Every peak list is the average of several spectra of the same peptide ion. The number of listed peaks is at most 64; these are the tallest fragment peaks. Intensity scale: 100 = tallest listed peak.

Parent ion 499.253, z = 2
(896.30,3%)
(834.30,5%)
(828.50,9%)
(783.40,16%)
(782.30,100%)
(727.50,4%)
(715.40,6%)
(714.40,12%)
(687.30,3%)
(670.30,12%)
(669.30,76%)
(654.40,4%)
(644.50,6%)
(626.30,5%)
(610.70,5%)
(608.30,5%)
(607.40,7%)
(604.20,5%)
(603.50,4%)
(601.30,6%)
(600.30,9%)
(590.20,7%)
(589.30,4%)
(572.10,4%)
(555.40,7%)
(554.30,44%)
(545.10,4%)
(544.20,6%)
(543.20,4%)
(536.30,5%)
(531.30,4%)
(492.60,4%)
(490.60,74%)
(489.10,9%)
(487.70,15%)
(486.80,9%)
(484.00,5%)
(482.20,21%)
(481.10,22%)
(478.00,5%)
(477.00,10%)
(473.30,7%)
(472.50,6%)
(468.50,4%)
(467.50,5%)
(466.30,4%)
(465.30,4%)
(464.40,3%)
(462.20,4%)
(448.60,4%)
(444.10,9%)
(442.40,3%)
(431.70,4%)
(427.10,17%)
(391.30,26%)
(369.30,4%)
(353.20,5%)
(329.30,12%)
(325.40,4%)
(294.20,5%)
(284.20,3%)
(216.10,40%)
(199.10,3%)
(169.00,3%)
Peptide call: TNIDYPFK
P(correct): 0.99
Formula: C47H68N10O14 | Backbone bonds with an ion: 5 of 7 | From protein: U3 small nucleolar RNA-associated protein 22 (utp22, O94676) | Taxon: Schizosaccharomyces pombe | Residues the ladder does not order: T1-N2, F7-K8
Assignments:
  782.30 y6
  669.30 y5
  490.60 p-H2O++
  554.30 y4
  216.10 b2
  391.30 y3
  427.10 b4-NH3
  783.40 y6 isotope
  329.30 b3
  670.30 y5 isotope
  444.10 b4
  590.20 b5-NH3
  555.40 y4 isotope
  607.40 b5
  294.20 y2
  834.30 b7-NH3
  589.30 b5-H2O
  199.10 b2-NH3
  687.30 b6-NH3

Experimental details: The sample was obtained from Schizosaccharomyces pombe. Fragmentation | CID. Expect fragment mass errors of up to 0.5 m/z.